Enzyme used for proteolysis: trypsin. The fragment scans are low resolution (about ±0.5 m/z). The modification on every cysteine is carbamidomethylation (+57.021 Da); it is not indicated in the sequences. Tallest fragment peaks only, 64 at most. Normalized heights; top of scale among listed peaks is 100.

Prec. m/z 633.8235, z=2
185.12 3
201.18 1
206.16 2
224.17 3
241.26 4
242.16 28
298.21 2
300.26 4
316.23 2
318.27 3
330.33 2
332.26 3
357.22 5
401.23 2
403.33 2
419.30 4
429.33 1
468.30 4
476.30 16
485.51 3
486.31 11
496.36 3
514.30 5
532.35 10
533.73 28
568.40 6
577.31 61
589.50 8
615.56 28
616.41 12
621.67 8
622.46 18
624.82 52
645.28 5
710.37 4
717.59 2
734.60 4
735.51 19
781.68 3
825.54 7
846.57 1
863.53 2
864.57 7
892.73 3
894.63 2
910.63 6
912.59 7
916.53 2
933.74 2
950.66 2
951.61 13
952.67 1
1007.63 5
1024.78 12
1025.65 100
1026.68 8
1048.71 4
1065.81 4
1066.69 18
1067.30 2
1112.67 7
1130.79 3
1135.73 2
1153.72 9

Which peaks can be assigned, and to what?
242.16  y2
357.22  y3
486.31  y4
622.46  y5
735.51  y6
864.57  y7
951.61  y8
476.30  y8++
1066.69  y9
533.73  y9++
1153.72  y10
577.31  y10++
316.23  b3
403.33  b4
532.35  b5
645.28  b6
781.68  b7
910.63  b8
1025.65  b9
1112.67  b10
224.17  y2-H2O
468.30  y4-H2O
717.59  y6-H2O
846.57  y7-H2O
1048.71  y9-H2O
1135.73  y10-H2O
298.21  b3-H2O
514.30  b5-H2O
1007.63  b9-H2O
624.82  precursor-H2O++
952.67  y8 isotope
1026.68  b9 isotope

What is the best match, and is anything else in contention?
ISDSEIK(+8.01)EDSK(+8.01)
Chance of being right: 99%
Next best: none close

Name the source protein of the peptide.
Foldase protein PrsA (prsA, A6QI23), residues 132 to 142.